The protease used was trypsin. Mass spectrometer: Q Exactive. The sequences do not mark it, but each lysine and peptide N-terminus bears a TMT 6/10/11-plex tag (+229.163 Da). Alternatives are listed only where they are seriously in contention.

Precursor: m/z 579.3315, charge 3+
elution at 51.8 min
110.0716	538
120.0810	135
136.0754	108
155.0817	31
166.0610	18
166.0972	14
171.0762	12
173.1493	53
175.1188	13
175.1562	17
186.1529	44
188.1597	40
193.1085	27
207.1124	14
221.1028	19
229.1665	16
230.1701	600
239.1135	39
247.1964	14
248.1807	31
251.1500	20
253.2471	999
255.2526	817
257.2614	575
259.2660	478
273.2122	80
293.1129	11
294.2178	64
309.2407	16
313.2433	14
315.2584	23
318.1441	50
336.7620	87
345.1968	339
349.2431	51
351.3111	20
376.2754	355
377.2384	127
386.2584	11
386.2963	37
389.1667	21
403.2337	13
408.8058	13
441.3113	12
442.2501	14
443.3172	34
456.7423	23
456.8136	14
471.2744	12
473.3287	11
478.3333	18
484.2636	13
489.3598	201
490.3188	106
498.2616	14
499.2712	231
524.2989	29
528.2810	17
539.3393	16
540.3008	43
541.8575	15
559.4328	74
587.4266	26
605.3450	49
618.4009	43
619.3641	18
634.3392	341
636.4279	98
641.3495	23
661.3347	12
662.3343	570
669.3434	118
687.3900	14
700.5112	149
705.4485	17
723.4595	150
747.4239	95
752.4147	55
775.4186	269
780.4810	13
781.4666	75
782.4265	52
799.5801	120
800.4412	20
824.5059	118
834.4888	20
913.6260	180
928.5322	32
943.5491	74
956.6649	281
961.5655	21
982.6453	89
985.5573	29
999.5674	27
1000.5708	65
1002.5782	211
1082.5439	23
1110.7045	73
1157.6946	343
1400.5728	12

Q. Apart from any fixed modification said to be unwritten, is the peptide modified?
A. No reportable modification.

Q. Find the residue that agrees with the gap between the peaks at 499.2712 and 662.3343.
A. Subtraction gives 163.0631, which matches the residue mass of tyrosine (Y) (163.0633).

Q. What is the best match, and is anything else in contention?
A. DPGYIHTSFLK
Est. probability: 0.99
Other possibilities: none

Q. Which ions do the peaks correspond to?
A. 110.0716 (immonium H); 120.0810 (immonium F); 136.0754 (immonium Y); 230.1701 (tag ion); 318.1441 (internal PGY); 345.1968 (b1); 376.2754 (y1); 442.2501 (b2); 456.7423 (b6^2); 471.2744 (a3); 489.3598 (y2); 498.2616 (b7-H2O^2); 499.2712 (b3); 619.3641 (y8^2); 634.3392 (a4); 636.4279 (y3); 662.3343 (b4); 687.3900 (y10-H2O^2); 705.4485 (y4-H2O); 723.4595 (y4); 747.4239 (a5); 775.4186 (b5); 824.5059 (y5); 943.5491 (y6-H2O); 961.5655 (y6); 1082.5439 (b8-H2O)